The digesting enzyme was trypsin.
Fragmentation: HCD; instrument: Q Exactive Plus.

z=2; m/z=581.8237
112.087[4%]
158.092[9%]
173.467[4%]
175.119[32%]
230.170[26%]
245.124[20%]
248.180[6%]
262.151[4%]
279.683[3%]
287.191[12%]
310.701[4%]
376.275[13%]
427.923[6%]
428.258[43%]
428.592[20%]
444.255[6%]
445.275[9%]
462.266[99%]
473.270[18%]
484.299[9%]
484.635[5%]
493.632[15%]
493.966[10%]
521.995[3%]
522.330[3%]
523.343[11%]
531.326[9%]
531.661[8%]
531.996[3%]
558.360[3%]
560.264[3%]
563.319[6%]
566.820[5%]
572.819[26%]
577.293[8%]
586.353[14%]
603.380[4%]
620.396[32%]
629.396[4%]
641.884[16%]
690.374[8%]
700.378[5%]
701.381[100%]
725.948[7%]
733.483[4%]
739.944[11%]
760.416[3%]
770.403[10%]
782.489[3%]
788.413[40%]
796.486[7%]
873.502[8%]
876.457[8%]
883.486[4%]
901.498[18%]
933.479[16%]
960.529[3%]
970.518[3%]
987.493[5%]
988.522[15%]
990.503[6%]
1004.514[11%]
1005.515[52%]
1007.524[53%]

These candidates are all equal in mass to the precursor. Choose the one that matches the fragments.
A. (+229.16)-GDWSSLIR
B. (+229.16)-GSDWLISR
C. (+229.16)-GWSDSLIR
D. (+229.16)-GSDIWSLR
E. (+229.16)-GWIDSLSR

(E)
Series b and y, matched ions: 4 for A, 7 for B, 6 for C, 5 for D and 13 for E.

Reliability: very strong
Peak identities: immonium R-NH3 = 112.087; y1-NH3 = 158.092; y1 = 175.119; intact tag = 230.170; y2-NH3 = 245.124; y2 = 262.151; b1 = 287.191; y4-H2O = 444.255; a2 = 445.275; y4 = 462.266; b2 = 473.270; a3 = 558.360; y5-NH3 = 560.264; parent-H2O 2+ = 572.819; y5 = 577.293; b3 = 586.353; y6 = 690.374; b4 = 701.381; a5 = 760.416; b5-H2O = 770.403; b5 = 788.413; a6 = 873.502; y7 = 876.457; b6-H2O = 883.486; b6 = 901.498; a7 = 960.529; b7-H2O = 970.518; b7 = 988.522